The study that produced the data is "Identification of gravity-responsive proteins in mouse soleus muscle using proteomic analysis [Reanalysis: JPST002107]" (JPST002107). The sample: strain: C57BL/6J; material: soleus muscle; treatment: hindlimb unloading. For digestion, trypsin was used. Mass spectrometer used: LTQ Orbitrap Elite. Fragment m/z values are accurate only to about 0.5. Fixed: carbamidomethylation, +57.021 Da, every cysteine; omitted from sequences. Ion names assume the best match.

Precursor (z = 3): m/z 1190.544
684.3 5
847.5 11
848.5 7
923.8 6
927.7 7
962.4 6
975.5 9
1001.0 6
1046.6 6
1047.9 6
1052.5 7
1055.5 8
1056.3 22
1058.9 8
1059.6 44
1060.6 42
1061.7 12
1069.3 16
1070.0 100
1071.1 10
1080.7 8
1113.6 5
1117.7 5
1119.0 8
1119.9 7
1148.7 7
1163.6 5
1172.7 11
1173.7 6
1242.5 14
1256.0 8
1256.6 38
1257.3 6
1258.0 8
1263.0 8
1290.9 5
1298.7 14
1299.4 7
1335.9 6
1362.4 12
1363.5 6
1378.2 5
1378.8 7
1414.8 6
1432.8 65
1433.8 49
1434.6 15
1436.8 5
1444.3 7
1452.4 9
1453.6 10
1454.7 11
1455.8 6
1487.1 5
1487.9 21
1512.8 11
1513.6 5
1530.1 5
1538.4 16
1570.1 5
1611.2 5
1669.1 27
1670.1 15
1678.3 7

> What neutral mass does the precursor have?
A neutral mass of 3568.610 Da follows from (m/z − 1.00728) × 3.

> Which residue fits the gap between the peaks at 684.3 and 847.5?
gap=163.2; residue=tyrosine (Y); residue mass=163.1

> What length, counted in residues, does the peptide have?
30 residues in total.

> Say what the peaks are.
1059.6 y9+; 1172.7 y10+; 1432.8 y12+; 1263.0 y21++; 1362.4 y23++; 1119.0 y28+++; 684.3 b6+; 847.5 b7+; 975.5 b8+; 1046.6 b9+; 1453.6 b12+; 927.7 b16++; 1001.0 b17++; 1256.0 b21++; 1378.2 b23++; 1414.8 y12-H2O+; 1669.1 b28++ or y28-H2O++; 848.5 b7+ 13C; 1173.7 y10+ 13C; 1433.8 y12+ 13C; 1454.7 b12+ 13C

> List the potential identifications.
SKDSEHYKAYEDAAEEFHPYIPFFATFDSK
Posterior probability: 0.99

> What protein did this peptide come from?
Calsequestrin-1 (Casq1, O09165), residues 188 to 217.

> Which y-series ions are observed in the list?
y9, y10, y12, y21, y23 and y28.

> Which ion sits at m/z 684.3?
The peak at m/z 684.3 is b6+: the first 6 residues (SKDSEH), charge 1+.

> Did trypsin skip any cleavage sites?
Missed after K2 and K8; count 2.